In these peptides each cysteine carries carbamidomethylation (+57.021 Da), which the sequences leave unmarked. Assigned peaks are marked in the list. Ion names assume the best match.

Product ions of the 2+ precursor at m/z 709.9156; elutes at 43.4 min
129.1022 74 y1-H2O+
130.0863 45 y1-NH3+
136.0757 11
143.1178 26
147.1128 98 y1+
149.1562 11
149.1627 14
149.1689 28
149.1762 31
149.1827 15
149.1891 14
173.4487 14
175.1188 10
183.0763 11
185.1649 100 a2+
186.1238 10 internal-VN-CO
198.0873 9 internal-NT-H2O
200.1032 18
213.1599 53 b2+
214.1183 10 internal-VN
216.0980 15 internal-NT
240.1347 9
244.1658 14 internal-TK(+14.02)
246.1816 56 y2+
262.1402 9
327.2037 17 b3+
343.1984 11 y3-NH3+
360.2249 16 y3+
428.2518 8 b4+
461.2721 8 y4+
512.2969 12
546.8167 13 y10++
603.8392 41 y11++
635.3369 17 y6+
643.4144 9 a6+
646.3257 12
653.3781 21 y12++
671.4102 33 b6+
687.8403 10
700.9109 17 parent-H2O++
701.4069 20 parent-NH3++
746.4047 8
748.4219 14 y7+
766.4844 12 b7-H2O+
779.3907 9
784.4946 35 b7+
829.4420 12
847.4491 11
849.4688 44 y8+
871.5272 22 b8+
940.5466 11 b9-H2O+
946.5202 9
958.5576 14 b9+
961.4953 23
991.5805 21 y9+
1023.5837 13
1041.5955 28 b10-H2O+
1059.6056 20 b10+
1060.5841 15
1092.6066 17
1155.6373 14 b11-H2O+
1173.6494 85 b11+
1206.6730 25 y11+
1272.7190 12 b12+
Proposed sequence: LVNTK(+14.02)TISSTNVK
Match confidence: high, 90%
Other candidates: none
Calculated mass: 1417.8140 Da | Error: +1.8 ppm | Intensity explained: 74% | Protein: Fusobacterium outer membrane protein family (HMPREF0397_1154, D5RD69) | Observed mass: 1417.817 Da

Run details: The sample analysed here came from Fusobacterium nucleatum subsp. nucleatum ATCC 23726. The study maps transcript 5' and 3' ends in Fusobacterium nucleatum and characterises FoxJ, a sigma E-dependent small RNA. Proteomics compared cells overexpressing FoxJ from a plasmid with empty-plasmid controls, by analysis of an excised SDS gel band and by label-free total proteome analysis. The sample: strain: ATCC 23726; material: cells; genome: NZ_CP028109.1. The peptides come from proteins digested with trypsin. Tandem mass spectra were obtained on Orbitrap Fusion by means of HCD fragmentation.